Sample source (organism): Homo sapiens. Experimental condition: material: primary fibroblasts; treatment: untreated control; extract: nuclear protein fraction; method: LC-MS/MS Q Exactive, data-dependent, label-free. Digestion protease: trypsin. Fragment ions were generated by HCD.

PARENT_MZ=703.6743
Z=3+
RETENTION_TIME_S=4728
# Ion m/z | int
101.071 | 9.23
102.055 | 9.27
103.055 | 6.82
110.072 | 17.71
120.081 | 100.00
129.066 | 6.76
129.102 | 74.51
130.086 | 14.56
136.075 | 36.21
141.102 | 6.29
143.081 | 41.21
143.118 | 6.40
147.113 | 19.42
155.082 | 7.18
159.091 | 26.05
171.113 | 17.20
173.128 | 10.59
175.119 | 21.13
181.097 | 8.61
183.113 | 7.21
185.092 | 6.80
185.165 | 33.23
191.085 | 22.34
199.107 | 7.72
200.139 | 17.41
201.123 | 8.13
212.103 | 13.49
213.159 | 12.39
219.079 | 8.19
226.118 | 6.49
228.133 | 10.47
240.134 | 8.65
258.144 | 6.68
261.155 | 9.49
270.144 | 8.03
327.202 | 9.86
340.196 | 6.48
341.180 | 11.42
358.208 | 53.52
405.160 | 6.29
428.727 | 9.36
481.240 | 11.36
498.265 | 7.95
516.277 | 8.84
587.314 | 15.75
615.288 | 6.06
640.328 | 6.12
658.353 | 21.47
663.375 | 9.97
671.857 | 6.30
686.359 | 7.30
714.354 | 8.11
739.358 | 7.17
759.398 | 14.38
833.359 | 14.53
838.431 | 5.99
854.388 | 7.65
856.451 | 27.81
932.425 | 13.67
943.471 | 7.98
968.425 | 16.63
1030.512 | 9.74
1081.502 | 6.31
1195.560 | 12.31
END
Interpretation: SMWEKGNVFSSPTAAGTPNK
Conf.: secure
PTMs: none; Formula: C92H141N25O30S; Calculated mass: 2107.9997 Da; Protein: Caldesmon (CALD1, Q05682); Taxon: Homo sapiens; Measured neutral mass: 2108.001 Da
Fragment ions:
| m/z | ion |
|---|---|
| 147.113 | y1 +K |
| 261.155 | y2 +N |
| 358.208 | y3 +P |
| 516.277 | y5 +GT |
| 587.314 | y6 +A |
| 658.353 | y7 +A |
| 759.398 | y8 +T |
| 856.451 | y9 +P |
| 428.727 | y9^2+ |
| 1030.512 | y11 +SS |
| 219.079 | b2 +SM |
| 405.160 | b3 +W |
| 833.359 | b7 |
| 932.425 | b8 +V |
| 129.102 | y1-H2O |
| 130.086 | y1-NH3 |
| 340.196 | y3-H2O |
| 341.180 | y3-NH3 |
| 498.265 | y5-H2O |
| 191.085 | a2 |
| 101.071 | internal-AG-CO |
| 129.066 | internal-AG |
| 143.081 | internal-AA |
| 171.113 | internal-PT-CO |
| 181.097 | internal-PT-H2O |
| 185.092 | internal-SP |
| 199.107 | internal-PT |
| 212.103 | internal-PN |
| 240.134 | internal-EK-H2O |
| 258.144 | internal-EK |
| 270.144 | internal-PTA |
| 102.055 | E immonium |
| 120.081 | F immonium |
| 159.091 | W immonium |